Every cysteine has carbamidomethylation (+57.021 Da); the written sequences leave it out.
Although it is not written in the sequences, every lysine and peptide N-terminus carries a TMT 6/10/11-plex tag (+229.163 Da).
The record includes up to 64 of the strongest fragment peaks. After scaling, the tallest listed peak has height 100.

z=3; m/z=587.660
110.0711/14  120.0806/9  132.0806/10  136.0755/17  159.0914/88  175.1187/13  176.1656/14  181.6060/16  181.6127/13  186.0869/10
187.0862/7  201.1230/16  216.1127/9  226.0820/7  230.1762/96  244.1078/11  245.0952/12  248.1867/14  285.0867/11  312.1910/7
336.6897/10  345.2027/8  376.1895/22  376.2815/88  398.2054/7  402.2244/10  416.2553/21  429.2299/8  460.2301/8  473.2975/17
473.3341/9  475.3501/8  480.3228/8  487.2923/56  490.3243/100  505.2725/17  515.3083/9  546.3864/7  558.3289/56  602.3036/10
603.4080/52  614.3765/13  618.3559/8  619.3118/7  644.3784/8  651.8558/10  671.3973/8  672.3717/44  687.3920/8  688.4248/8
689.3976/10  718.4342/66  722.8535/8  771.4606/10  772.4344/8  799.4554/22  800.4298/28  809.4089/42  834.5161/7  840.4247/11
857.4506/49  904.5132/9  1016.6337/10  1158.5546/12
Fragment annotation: 376.28 (y(1) +K), 490.32 (y(2) +N), 603.41 (y(3) +L), 718.43 (y(4) +D), 904.51 (y(5) +W), 416.26 (b(1) +W), 487.29 (b(2) +A), 558.33 (b(3) +A), 672.37 (b(4) +N), 800.43 (b(5) +Q), 857.45 (b(6) +G), 1158.55 (b(8) +WD), 473.30 (y(2)-NH3), 840.42 (b(6)-NH3), 644.38 (a(4)), 772.43 (a(5)), 186.09 (int. AN), 216.11 (int. GW-CO), 244.11 (int. GW), 159.09 (W immonium)
Call: WAANQGWDLNK (very high, 99%)
PTMs: only the fixed ones
Intensity explained: 56%
Cleavages seen: 10 of 10
Protein: D-galactose/methyl-galactoside binding periplasmic protein MglB (mglB, P0AEE5)
Taxon: Escherichia coli
Order not fixed by the main ion series: none

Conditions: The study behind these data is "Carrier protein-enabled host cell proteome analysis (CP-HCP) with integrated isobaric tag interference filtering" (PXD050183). Sample organism: Escherichia coli. Sample conditions: strain: DH5-alpha; material: cell lysate digest; medium: LB broth. The protein sample was treated with trypsin for digestion. Fragmentation: HCD; instrument: Orbitrap Fusion.